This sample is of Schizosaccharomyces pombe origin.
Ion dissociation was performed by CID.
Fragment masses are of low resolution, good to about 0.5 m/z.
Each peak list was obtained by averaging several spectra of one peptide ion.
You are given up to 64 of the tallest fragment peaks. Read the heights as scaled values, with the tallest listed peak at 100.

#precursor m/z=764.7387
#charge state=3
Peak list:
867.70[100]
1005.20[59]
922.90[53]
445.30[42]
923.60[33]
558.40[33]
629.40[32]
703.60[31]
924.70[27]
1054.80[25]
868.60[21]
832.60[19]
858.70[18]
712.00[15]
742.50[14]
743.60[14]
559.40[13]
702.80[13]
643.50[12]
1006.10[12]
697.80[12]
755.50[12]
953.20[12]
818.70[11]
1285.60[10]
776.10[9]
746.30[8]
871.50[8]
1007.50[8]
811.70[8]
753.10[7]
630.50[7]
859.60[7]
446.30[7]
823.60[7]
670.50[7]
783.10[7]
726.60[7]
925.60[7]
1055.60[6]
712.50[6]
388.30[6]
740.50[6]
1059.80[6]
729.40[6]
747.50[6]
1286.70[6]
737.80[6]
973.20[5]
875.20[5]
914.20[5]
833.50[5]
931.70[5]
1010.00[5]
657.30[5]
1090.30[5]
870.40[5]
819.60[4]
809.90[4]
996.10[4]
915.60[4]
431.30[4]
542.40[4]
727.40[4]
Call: LAVM(ox)QPTLHPTSEELAIGNVR
Confidence: 0.99
Modified residues: oxidation on M4
Elemental formula: C99H166N28O32S
Theoretical neutral mass: 2291.1944 Da
Protein match: Small COPII coat GTPase sar1 (sar1, Q01475)
Location: 45-65
Taxon: Schizosaccharomyces pombe
Peaks accounted for: y3+ 388.30, b4+ 431.30, y4+ 445.30, y4+ iso1 446.30, b5-NH3+ 542.40, y5+ 558.40, y6+ 629.40, y6+ iso1 630.50, y12++ 643.50, y19+++ 703.60, y13++ 712.00, a7+ 729.40, b7-NH3+ 740.50, y7+ 742.50, b14++ 776.10, b15++ 832.60, y16++ 867.70, b8+ 870.40, y8+ 871.50, y17++ 931.70, b18++ 953.20, y18++ 1005.20, b9+ 1007.50, b19++ 1010.00, y19++ 1054.80, b20++ 1059.80, y20++ 1090.30, y12+ 1285.60, y12+ iso1 1286.70